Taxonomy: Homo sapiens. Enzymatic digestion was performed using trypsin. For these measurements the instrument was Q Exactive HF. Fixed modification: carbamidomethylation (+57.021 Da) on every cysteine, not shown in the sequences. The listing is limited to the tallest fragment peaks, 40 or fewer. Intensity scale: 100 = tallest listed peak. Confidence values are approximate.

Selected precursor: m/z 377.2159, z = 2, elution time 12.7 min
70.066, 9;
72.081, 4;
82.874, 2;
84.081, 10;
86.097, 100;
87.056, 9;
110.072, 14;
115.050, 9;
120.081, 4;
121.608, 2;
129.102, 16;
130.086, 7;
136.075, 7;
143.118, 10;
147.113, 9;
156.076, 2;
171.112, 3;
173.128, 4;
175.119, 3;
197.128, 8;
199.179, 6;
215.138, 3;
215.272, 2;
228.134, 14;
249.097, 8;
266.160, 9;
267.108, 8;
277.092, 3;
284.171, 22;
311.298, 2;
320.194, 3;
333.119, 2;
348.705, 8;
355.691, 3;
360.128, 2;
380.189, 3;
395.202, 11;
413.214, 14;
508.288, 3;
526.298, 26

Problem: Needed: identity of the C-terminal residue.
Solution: Lysine (K)

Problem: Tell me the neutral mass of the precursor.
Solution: Neutral mass: 752.417 Da; formula: (m/z − 1.00728) × 2.

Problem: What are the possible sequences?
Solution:
1. GGLLEHK [firm]

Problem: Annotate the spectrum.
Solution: imm. K-NH3 at 84.081; imm. L/I at 86.097; a2 at 87.056; imm. H at 110.072; b2 at 115.050; y1-H2O at 129.102; y1-NH3 at 130.086; int GL-CO at 143.118; y1 at 147.113; int GL at 171.112; b3 at 228.134; int EH-H2O at 249.097; y2-H2O at 266.160; int EH at 267.108; y2 at 284.171; y5++ at 320.194; y6++ at 348.705; int LEH at 380.189; y3-H2O at 395.202; y3 at 413.214; y4-H2O at 508.288; y4 at 526.298

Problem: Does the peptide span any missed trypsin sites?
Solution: No.

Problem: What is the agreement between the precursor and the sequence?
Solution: By calculation the m/z is 377.2163, which means an error of -1.1 ppm.

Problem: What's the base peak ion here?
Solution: Ion imm. L/I is the peak at m/z 86.097: the immonium ion of leucine or isoleucine.